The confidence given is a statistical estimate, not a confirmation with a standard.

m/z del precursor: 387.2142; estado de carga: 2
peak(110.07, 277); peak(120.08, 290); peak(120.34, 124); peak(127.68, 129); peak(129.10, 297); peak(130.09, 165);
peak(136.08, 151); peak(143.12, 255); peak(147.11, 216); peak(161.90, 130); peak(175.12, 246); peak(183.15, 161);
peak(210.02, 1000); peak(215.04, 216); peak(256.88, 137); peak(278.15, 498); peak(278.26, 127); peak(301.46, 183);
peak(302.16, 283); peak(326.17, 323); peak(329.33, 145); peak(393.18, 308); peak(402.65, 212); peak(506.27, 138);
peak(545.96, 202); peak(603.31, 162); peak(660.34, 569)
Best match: IGPLDMK [secure, 99%]
Modified residues: none
Elemental formula: C34H60N8O10S
Precursor error: -1.9 ppm
Cleavages seen: 5 of 6
Fragment annotation:
  129.10 y1-H2O
  130.09 y1-NH3
  143.12 a2
  147.11 y1
  278.15 y2
  302.16 y5++
  326.17 int. PLD
  393.18 y3
  660.34 y6

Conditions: Species: Sus scrofa domesticus. Enzymatic digestion was performed using trypsin. Recorded with HCD fragmentation (instrument: Q Exactive HF).